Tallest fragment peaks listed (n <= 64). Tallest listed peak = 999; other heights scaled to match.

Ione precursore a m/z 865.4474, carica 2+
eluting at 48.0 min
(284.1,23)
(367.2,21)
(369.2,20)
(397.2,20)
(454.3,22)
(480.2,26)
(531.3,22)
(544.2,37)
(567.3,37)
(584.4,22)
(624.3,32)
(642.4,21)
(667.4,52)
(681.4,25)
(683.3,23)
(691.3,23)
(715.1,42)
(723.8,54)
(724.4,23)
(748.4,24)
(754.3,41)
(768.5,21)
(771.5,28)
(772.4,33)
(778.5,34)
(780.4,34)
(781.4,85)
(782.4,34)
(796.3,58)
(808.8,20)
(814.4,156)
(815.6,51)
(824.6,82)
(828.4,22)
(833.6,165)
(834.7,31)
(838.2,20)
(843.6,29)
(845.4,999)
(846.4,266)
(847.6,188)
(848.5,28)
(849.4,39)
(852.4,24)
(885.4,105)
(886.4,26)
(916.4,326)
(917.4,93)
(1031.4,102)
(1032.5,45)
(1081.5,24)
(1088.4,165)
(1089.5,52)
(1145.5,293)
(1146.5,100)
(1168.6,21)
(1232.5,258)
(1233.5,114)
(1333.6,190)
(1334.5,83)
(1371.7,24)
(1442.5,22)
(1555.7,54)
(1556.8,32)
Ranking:
  IGILTSGGDAPGM[Oxidation]NAAIR - firm, 99%
PTMs: oxidation on M13
Theoretical neutral mass: 1728.8829 Da
Error: -1.5 ppm
Share of listed intensity explained: 79%
Cleavages seen: 16 of 17
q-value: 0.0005
Order not fixed by the main ion series: N14-A15
Explained peaks:
mz,ion
284.1,b3
369.2,a4
397.2,b4
480.2,b5-H2O
544.2,y5
567.3,b6-H2O
624.3,b7-H2O
642.4,b7
667.4,y14²⁺
681.4,b8-H2O
691.3,y6
723.8,y15²⁺
748.4,y7
780.4,y16²⁺
796.3,b9-H2O
808.8,y17²⁺
814.4,b9
815.6,b9+i
828.4,y8-NH3
845.4,y8
846.4,y8+i
885.4,b10
886.4,b10+i
916.4,y9
917.4,y9+i
1031.4,y10
1032.5,y10+i
1088.4,y11
1089.5,y11+i
1145.5,y12
1146.5,y12+i
1168.6,b13-H2O
1232.5,y13
1233.5,y13+i
1333.6,y14
1334.5,y14+i
1371.7,b15
1442.5,b16
1555.7,b17
1556.8,b17+i

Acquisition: enzyme=trypsin. Measured on LTQ Orbitrap Velos (CID). MS2 resolution: low (0.5 m/z tolerance).